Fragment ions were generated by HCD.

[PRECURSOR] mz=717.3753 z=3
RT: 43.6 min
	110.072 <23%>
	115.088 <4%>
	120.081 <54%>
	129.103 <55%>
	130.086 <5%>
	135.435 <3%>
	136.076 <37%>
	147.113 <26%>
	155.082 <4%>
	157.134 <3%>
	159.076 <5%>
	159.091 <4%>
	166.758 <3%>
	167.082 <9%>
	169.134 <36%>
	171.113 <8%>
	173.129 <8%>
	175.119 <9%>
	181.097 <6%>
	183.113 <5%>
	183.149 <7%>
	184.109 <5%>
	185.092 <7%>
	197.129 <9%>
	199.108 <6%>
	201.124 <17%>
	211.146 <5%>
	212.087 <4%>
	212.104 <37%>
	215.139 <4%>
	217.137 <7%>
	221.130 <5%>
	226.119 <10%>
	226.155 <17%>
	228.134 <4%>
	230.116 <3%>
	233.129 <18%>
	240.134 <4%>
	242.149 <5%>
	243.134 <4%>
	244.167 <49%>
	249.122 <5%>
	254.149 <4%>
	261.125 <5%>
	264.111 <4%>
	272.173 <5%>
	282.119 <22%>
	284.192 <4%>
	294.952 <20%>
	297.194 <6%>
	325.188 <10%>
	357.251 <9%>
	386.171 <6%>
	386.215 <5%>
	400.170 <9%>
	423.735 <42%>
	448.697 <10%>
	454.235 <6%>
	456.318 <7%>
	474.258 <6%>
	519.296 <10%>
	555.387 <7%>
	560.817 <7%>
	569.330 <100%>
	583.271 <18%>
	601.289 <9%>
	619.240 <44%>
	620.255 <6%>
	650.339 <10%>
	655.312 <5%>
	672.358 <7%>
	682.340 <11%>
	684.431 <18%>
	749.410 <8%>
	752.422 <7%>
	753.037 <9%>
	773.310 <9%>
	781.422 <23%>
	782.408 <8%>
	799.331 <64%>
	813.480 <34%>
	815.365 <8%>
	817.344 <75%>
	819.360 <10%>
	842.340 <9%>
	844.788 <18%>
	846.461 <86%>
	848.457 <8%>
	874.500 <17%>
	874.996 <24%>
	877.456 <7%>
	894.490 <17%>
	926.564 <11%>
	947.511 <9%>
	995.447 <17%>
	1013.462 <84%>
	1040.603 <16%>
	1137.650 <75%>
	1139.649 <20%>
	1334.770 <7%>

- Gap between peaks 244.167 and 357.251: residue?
  Subtraction gives 113.084, which matches the residue mass of leucine or isoleucine (L/I) (113.084).

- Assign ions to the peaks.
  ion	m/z
y1 +K	147.113
y2 +P	244.167
y3 +L	357.251
y4 +V	456.318
y5 +V	555.387
y6 +E	684.431
y7 +E	813.480
y8 +I	926.564
y9 +N	1040.603
y10 +P	1137.650
y10^2	569.330
b5	619.240
b7 +PT	817.344
b9 +PV	1013.462
y1-18	129.103
y1-17	130.086
y2-18	226.155
y10-17^2	560.817
b2-18	226.119
b7-18	799.331
b7-18^2	400.170
b8-18^2	448.697
b9-18	995.447
PV-28 internal	169.134
PT-28 internal	171.113
PT-18 internal	181.097
LP-28 internal	183.149
PN-28 internal	184.109
PV internal	197.129
PT internal	199.108
LP internal	211.146
PN internal	212.104
IE-28 internal	215.139
NI internal	228.134
IE internal	243.134
PNI internal	325.188
PNIE internal	454.235
PNIEE internal	583.271
PNIEEV internal	682.340

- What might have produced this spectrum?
  KDMEDPTPVPNIEEVVLPK, near certain, 99%

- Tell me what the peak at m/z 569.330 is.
  The peak at m/z 569.330 is the ion y10^2, which here means the last 10 residues (PNIEEVVLPK), charge 2+.